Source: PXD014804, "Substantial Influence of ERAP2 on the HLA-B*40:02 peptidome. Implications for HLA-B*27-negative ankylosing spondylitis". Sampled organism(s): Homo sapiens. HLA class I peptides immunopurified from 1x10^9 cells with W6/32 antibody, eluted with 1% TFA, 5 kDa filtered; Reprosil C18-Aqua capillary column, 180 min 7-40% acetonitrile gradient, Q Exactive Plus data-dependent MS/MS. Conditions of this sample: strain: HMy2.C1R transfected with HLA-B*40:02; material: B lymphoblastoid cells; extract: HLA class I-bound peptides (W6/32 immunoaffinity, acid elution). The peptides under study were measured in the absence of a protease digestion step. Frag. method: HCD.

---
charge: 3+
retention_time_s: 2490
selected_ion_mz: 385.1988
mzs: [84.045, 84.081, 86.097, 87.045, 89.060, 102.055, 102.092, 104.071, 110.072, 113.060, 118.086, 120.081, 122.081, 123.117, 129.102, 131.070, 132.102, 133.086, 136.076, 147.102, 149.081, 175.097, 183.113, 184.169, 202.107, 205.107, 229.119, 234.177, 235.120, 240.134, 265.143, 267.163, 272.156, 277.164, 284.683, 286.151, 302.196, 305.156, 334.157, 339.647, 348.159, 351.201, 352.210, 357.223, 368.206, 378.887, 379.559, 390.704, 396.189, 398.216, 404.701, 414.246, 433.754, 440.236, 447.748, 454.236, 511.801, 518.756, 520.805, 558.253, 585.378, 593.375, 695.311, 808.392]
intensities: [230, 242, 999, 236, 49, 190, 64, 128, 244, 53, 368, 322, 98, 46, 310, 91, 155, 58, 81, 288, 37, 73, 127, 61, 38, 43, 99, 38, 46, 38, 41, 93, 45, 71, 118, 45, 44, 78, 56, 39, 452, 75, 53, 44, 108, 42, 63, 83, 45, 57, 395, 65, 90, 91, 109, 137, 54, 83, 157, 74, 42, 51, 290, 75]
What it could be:
- KENDAHLVEV (secure, 99%)
Modified residues: none | Molecular formula: C49H80N14O18 | Calculated monoisotopic mass: 1152.5775 Da | Precursor error: -2.5 ppm | Matched intensity: 49% | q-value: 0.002 | Source protein: Tropomodulin-3 (TMOD3, Q9NYL9) | Neutral mass: 1152.575 Da | Residues whose order the peaks leave open: K1-A5
Identified fragments:
* 86.097 = immonium L/I
* 348.159 = b6++
* 404.701 = b7++
* 118.086 = y1
* 695.311 = b6
* 110.072 = immonium H
* 84.081 = immonium K-NH3
* 84.045 = immonium E-H2O
* 102.055 = immonium E
* 454.236 = b8++
* 229.119 = y2-H2O
* 518.756 = b9++
* 808.392 = b7
* 558.253 = b5
* 396.189 = b7-NH3++
* 339.647 = b6-NH3++
* 240.134 = b2-H2O